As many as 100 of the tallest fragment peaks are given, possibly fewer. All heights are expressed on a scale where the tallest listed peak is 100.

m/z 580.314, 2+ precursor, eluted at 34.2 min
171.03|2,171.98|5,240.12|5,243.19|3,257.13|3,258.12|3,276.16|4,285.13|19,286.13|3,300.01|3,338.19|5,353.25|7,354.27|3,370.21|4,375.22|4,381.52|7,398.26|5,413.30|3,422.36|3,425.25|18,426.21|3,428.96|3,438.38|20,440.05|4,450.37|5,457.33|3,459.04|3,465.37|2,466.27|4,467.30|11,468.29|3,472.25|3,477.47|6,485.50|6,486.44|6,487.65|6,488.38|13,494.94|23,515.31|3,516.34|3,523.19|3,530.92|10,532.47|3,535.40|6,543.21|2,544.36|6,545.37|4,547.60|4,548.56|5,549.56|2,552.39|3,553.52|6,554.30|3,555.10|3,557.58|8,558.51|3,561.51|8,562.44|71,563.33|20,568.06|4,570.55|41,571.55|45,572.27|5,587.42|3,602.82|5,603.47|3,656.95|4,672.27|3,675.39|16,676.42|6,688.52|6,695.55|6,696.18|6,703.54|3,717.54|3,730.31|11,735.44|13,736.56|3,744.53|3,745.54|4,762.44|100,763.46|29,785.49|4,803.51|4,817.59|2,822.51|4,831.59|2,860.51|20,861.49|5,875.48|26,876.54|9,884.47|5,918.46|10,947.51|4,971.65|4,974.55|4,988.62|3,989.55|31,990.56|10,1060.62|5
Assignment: GNLISIHSYR
Confidence: 99%
Next best: -
Modified residues: none
Share of listed intensity explained: 51%
Cleavages seen: 7 of 9
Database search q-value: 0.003
Order not fixed by the main ion series: G1-N2, Y9-R10
What each peak is: 762.44 y6, 562.44 y4, 571.55 prec-H2O^2, 763.46 y6+i, 875.48 y7, 494.94 y8^2, 438.38 y7^2, 563.33 y4+i, 285.13 b3, 425.25 y3, 675.39 y5, 735.44 b7, 467.30 b5-H2O, 876.54 y7+i, 676.42 y5+i, 338.19 y2, 398.26 b4, 822.51 b8, 988.62 y8, 257.13 a3, 426.21 y3+i, 736.56 b7+i

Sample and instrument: Proteins were cut into peptides with trypsin. Spectra from LTQ Orbitrap Velos, fragmentation method CID. Fragment masses are of low resolution, good to about 0.5 m/z.